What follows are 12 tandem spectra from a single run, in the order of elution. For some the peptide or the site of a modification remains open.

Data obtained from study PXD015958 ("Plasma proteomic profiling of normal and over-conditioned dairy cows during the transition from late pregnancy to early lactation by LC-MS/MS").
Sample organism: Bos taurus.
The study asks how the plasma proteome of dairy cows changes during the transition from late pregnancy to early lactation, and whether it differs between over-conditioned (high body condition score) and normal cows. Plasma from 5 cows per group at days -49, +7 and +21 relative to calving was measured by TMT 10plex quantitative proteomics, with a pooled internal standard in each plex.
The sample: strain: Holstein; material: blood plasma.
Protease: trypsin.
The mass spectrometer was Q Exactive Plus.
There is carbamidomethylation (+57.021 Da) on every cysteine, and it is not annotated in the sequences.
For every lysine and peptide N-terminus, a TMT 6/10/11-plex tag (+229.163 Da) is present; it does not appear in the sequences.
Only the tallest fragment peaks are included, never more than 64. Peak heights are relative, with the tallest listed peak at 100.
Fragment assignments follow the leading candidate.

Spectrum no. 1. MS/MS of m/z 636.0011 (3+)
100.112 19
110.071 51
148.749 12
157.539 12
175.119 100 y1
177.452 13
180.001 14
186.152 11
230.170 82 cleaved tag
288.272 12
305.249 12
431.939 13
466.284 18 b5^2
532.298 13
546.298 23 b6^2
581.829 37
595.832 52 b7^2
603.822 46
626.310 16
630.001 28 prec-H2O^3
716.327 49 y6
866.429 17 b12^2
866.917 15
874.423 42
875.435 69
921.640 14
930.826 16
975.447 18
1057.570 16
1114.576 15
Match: GTGKECVPNSNER (prob. 0.60)

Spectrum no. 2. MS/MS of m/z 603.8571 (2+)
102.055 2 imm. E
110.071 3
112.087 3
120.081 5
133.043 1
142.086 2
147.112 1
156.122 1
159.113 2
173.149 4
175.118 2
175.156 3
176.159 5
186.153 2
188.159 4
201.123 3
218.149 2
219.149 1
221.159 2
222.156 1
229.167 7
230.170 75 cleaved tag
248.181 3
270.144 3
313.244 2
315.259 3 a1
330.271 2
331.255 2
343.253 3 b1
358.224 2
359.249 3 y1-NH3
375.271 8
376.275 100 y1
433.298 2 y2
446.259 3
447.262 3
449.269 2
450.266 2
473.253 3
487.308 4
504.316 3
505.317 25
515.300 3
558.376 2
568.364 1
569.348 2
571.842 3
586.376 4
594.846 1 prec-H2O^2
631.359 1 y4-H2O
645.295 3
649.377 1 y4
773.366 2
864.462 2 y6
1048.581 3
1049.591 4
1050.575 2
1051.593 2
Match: LTNSEGK (prob. 0.40)

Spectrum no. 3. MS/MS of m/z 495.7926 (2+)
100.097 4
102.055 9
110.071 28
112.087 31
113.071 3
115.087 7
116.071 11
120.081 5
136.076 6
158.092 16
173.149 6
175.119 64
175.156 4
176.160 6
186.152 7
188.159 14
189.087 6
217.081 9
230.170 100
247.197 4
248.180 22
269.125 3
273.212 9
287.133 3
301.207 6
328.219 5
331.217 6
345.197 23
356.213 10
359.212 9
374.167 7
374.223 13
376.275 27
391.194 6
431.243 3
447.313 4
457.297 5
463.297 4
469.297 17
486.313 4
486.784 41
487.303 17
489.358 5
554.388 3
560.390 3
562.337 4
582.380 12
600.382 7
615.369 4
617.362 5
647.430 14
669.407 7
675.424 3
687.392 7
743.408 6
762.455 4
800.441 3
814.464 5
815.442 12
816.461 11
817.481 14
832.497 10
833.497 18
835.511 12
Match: no confident match

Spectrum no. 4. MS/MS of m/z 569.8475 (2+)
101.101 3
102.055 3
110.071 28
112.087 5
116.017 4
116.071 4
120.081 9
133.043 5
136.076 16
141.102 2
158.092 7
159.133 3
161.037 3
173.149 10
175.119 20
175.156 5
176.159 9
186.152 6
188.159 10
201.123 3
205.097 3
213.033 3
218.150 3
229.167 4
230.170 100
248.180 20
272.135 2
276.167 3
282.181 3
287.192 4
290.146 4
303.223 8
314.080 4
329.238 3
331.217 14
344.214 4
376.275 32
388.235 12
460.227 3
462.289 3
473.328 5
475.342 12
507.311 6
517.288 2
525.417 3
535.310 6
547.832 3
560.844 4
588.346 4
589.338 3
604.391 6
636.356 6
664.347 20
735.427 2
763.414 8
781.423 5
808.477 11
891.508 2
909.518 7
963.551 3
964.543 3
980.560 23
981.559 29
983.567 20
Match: none found

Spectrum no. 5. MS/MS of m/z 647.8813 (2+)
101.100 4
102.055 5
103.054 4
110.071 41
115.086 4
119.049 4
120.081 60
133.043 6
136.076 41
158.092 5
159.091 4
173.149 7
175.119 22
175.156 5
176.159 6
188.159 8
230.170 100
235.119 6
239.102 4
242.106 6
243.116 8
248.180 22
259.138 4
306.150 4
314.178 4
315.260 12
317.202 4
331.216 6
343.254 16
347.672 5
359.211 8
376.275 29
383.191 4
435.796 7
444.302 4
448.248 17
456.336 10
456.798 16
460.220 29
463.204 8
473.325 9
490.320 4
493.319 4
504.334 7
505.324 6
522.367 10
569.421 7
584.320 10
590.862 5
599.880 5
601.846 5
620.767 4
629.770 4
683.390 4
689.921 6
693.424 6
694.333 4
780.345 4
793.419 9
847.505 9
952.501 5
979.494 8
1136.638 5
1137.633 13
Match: unassigned

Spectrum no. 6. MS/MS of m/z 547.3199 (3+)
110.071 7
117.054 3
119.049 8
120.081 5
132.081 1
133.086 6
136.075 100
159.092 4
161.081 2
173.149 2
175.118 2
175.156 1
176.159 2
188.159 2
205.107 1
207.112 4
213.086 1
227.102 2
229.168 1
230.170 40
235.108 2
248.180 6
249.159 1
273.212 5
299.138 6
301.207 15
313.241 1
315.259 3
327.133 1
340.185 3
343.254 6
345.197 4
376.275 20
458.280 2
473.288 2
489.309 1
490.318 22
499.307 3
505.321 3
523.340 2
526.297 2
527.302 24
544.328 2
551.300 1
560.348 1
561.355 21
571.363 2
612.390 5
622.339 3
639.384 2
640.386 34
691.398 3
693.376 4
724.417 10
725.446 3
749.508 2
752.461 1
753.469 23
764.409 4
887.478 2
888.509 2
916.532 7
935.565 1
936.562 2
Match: no confident match
Part of the spectrum fits: SAYAAALAWEK, charge 3, m/z 546.98; its peaks: 376.275 is y1, 505.321 is y2, 551.300 is b3, 622.339 is b4, 691.398 is y3, 693.376 is b5, 764.409 is b6

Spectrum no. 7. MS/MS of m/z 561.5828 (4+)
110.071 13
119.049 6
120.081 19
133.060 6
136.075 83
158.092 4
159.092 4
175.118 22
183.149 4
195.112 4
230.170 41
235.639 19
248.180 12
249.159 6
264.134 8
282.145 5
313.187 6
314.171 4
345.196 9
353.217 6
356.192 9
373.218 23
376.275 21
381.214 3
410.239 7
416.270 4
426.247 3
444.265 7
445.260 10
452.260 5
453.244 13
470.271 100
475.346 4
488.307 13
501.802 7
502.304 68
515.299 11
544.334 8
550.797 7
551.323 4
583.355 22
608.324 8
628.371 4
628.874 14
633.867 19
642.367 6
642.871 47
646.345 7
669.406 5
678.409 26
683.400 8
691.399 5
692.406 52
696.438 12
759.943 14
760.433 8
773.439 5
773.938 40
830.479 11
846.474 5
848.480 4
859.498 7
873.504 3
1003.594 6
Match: no confident match

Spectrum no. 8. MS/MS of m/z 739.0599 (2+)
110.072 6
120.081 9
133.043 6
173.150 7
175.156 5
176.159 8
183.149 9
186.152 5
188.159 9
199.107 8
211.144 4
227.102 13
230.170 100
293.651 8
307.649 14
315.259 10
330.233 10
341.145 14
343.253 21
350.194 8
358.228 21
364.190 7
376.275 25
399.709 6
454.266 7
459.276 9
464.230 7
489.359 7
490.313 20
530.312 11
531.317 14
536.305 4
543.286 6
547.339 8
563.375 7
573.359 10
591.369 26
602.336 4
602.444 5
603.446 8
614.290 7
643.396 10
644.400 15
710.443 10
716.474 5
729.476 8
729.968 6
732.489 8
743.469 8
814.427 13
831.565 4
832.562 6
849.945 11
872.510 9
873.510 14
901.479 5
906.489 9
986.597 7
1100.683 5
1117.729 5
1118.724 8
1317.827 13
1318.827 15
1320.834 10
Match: none found

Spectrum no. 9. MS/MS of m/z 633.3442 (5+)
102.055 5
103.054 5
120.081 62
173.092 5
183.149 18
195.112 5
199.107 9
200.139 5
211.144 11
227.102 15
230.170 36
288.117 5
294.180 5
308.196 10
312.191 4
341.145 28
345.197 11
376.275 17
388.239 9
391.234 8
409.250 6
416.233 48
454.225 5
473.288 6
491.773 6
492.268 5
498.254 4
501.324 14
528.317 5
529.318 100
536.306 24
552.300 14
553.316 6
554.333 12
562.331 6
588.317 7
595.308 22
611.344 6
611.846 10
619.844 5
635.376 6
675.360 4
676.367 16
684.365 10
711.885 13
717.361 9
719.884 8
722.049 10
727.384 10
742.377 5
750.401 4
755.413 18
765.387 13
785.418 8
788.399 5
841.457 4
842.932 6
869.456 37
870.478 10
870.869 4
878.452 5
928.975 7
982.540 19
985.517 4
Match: no peptide assigned

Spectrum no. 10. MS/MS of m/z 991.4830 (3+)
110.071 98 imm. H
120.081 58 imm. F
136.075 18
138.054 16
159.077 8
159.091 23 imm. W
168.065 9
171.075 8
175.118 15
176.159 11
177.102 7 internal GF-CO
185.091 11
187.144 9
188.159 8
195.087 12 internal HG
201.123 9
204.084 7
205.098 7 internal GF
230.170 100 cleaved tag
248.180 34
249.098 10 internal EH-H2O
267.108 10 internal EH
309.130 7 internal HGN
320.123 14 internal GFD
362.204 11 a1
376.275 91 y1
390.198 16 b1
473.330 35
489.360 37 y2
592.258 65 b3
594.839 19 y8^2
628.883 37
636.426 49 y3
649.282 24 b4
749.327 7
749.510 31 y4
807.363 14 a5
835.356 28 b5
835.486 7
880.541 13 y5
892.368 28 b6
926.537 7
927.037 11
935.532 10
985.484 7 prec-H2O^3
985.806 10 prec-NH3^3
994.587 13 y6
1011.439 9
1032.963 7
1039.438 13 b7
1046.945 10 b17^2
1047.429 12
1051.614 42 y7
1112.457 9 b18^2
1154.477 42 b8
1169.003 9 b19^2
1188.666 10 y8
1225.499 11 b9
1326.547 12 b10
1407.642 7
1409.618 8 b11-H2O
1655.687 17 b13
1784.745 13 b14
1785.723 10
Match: CSDGWGFDATTLDEHGNMLFLK (prob. 0.99)

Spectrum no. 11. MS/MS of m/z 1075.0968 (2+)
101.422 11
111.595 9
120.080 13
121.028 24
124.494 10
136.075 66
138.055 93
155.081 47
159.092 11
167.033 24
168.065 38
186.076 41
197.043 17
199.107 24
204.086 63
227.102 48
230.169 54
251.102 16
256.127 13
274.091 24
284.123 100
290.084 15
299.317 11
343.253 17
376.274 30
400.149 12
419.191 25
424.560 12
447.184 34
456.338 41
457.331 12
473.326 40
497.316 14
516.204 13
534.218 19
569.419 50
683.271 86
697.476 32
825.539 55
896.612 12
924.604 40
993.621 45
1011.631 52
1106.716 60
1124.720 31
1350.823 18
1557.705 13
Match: no reliable match

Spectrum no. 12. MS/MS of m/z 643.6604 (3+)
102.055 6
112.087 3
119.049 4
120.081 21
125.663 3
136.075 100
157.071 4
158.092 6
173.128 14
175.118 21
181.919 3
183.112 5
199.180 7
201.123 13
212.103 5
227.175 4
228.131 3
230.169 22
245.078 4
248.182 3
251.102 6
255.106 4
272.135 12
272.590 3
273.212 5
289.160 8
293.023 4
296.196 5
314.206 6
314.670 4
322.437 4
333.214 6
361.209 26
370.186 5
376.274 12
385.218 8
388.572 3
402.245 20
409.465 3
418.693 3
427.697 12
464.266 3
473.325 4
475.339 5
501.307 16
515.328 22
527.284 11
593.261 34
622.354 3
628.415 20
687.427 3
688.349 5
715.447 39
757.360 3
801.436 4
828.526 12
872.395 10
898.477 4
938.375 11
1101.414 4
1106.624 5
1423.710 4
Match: unknown